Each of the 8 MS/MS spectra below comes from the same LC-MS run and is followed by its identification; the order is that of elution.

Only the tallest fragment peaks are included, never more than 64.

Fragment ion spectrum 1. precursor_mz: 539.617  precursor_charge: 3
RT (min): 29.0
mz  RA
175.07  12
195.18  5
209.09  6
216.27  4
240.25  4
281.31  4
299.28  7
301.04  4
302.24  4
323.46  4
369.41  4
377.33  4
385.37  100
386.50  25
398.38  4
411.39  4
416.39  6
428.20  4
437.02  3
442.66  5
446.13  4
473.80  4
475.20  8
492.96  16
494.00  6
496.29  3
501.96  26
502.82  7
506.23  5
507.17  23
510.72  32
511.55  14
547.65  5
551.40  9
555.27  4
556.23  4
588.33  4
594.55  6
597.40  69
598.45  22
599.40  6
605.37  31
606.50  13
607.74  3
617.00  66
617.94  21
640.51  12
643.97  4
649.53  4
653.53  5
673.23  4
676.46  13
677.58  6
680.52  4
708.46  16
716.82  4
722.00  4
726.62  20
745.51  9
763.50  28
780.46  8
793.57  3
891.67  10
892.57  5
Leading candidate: RYLGDASKEPDPLR 99%
Share of listed intensity explained: 71% | Bonds covered: 8 of 13 | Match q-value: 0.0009
Matched peaks:
mz,ion
175.07,y1
299.28,y5++
302.24,b2-H2O
385.37,y3
386.50,y3 13C
501.96,b9-H2O++
507.17,y9++
510.72,b9++
597.40,y5
598.45,y5 13C
605.37,b5
606.50,b5 13C
617.00,b11++
640.51,y12-H2O++
649.53,y12++
676.46,b6
677.58,b6 13C
708.46,y6-H2O
726.62,y6
745.51,b7-H2O
763.50,b7
891.67,b8
892.57,b8 13C

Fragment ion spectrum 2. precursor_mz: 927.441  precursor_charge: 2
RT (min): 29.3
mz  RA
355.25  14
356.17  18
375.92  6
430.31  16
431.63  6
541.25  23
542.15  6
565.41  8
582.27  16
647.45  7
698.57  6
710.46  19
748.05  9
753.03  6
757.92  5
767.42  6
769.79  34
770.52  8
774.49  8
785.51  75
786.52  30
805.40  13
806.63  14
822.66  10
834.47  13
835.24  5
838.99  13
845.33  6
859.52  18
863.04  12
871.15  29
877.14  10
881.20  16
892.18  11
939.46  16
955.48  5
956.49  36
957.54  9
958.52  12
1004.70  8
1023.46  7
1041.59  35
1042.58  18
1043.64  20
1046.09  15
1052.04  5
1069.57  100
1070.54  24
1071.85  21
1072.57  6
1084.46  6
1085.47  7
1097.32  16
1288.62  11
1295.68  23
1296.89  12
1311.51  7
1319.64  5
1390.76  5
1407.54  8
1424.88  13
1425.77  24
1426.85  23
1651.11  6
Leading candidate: IPEC[Carbamidomethyl]NREGIPEEPEKG 99%
Share of listed intensity explained: 47% | Bonds covered: 9 of 15 | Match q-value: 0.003
Matched peaks:
mz,ion
430.31,y4
541.25,y5-H2O
542.15,y5-H2O 13C
757.92,y13++
767.42,y7-H2O
770.52,b6
785.51,y7
786.52,y7 13C
822.66,y14++
871.15,y15++
939.46,b8-NH3
955.48,y9
956.49,b8
957.54,b8 13C
1041.59,a9
1069.57,b9
1070.54,b9 13C
1084.46,y10
1295.68,b11
1407.54,b12-NH3

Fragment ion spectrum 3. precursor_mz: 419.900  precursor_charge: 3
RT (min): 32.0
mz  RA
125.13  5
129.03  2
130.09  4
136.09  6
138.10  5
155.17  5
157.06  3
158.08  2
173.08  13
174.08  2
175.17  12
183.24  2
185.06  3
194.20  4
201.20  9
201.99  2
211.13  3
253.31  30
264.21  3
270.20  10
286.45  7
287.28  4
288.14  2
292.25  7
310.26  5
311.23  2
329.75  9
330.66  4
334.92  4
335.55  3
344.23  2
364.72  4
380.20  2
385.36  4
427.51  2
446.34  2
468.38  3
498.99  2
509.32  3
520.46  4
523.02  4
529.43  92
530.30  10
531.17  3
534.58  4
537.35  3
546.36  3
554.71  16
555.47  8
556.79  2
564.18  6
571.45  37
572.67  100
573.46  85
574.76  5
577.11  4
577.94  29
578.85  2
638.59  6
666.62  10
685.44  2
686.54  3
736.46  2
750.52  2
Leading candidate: LSSREIYVYK 95%
Share of listed intensity explained: 38% | Bonds covered: 4 of 9 | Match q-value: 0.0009
Matched peaks:
mz,ion
136.09,immonium Y
173.08,a2
183.24,b2-H2O
201.20,b2
270.20,b3-H2O
310.26,y2
529.43,y8++
572.67,y9++ or y4
685.44,y5
686.54,b6

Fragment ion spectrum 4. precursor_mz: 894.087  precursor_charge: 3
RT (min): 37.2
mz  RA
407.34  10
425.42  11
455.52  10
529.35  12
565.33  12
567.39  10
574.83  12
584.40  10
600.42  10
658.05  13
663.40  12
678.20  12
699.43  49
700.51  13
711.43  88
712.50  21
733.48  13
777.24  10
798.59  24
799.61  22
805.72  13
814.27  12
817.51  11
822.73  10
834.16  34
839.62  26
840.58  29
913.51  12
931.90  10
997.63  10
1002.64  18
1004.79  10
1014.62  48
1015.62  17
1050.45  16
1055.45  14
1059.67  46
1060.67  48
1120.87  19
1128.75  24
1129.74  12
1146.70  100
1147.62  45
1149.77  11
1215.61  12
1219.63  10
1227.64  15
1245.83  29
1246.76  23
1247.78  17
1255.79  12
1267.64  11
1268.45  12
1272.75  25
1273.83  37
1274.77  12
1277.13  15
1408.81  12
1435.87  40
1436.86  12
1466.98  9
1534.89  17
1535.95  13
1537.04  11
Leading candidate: GIAGREDVTDNSGYVSGYKGAGTYDK 99%
Share of listed intensity explained: 63% | Bonds covered: 17 of 25 | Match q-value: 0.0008
Matched peaks:
mz,ion
407.34,y3-H2O
425.42,y3
455.52,b5
584.40,b6
699.43,b7
700.51,b7 13C
711.43,y7
712.50,y7 13C
733.48,y14++
777.24,y15++
798.59,b8
834.16,y16++
839.62,y8
997.63,b10-NH3
1002.64,y9
1014.62,b10
1015.62,b10 13C
1059.67,y10
1128.75,b11 or b23++
1146.70,y11
1147.62,y11 13C
1215.61,b12
1245.83,y12
1246.76,y12 13C
1255.79,y24++
1267.64,b25++
1272.75,b13
1408.81,y13
1435.87,b14
1436.86,b14 13C
1534.89,b15
1535.95,b15 13C

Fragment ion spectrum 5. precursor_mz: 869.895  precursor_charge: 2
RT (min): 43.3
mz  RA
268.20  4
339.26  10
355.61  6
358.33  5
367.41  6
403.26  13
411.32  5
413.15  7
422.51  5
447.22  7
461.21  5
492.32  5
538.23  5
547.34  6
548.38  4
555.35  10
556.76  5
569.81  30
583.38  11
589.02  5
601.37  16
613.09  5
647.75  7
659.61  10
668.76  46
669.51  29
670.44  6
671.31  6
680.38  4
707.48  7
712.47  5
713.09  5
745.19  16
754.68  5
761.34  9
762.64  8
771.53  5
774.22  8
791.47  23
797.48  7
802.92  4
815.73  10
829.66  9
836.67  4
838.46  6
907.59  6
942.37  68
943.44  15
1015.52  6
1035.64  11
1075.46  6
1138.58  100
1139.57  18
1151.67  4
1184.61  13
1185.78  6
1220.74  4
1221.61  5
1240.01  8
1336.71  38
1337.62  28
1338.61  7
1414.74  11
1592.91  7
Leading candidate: VDTSPTPVSWNTM[Oxidation]C[Carbamidomethyl]K 99%
Share of listed intensity explained: 59% | Bonds covered: 5 of 14 | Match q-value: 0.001
Matched peaks:
mz,ion
403.26,b4
538.23,y4-NH3
555.35,y4
569.81,y9++
583.38,b6-H2O
601.37,b6
668.76,y11++
680.38,b7-H2O
712.47,y12++
797.48,b8
838.46,y6-NH3
942.37,y7
943.44,y7 13C
1138.58,y9
1139.57,y9 13C
1184.61,b11
1185.78,b11 13C
1221.61,y10-H2O
1336.71,y11
1337.62,y11 13C
1414.74,b13-H2O

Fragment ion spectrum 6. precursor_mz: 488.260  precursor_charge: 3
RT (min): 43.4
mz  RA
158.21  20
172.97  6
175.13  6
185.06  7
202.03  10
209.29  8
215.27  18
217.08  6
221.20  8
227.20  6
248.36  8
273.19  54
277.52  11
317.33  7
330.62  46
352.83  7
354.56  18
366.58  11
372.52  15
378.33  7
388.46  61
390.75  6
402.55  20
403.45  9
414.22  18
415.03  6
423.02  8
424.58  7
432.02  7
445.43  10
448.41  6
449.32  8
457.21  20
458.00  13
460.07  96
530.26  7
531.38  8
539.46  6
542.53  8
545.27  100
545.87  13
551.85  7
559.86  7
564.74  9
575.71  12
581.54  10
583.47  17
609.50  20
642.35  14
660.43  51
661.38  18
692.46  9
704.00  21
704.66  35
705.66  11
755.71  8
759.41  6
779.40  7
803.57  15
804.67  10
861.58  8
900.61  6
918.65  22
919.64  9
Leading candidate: TRLLGYVDPSDAR 99%
Share of listed intensity explained: 54% | Bonds covered: 7 of 12 | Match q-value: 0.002
Matched peaks:
mz,ion
158.21,y1-NH3
175.13,y1
273.19,y5++
330.62,y6++
352.83,b6++
402.55,b7++
448.41,y4
460.07,b8++
545.27,y5
551.85,b10++
609.50,b11++
660.43,y6
661.38,y6 13C
704.66,b6
705.66,b6 13C
759.41,y7
803.57,b7
804.67,b7 13C
900.61,b8-H2O
918.65,b8
919.64,b8 13C

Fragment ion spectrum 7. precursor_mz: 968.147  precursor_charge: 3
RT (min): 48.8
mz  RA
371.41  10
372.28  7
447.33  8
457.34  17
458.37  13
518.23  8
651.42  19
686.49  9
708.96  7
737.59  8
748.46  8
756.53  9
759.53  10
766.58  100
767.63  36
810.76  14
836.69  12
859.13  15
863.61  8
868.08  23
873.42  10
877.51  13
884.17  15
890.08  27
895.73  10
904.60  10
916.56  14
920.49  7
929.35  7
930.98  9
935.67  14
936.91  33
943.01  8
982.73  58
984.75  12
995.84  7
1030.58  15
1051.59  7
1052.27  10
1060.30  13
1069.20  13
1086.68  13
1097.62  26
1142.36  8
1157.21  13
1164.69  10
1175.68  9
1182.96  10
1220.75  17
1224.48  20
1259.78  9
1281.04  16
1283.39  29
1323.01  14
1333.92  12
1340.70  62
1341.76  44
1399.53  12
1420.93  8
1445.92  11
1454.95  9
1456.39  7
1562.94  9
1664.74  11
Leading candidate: KKYPETQTESQEIGWDSEPLVNPAR 90%
Share of listed intensity explained: 44% | Bonds covered: 7 of 24 | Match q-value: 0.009
Matched peaks:
mz,ion
457.34,y4
651.42,y6-H2O
748.46,y7-H2O
766.58,y7
767.63,y7 13C
810.76,b14++
877.51,y8-H2O
982.73,y9
1069.20,b18++
1097.62,y10
1164.69,a10
1175.68,b10-NH3
1281.04,b22++
1340.70,y12
1341.76,y12 13C
1562.94,b13

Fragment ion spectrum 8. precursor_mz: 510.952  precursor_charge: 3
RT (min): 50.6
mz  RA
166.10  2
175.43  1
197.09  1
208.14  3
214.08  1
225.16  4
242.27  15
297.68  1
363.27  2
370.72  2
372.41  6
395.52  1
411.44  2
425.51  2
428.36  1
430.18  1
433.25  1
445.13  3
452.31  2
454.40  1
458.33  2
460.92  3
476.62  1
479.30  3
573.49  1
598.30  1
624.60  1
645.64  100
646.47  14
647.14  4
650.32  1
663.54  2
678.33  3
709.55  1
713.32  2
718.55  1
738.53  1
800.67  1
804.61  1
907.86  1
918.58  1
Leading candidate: IQPVWIGLHDPQK 90%
Share of listed intensity explained: 63% | Bonds covered: 2 of 12 | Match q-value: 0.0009
Matched peaks:
mz,ion
225.16,b2-NH3
242.27,b2
372.41,y3
645.64,y11++

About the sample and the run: The sample was obtained from Sus scrofa domesticus. The study characterises the proteomes of boar epididymal spermatozoa, ejaculated spermatozoa and seminal plasma to identify seminal plasma proteins bound to ejaculated sperm. Pooled samples from several boars were separated by SDS-PAGE into 20 gel bands each, and each band was analysed by nanoLC-MS/MS, in technical triplicate for the sperm samples. Protease for the digest: trypsin. MS/MS on LTQ Orbitrap Velos, fragmentation by CID. Expect fragment mass errors of up to 0.5 m/z.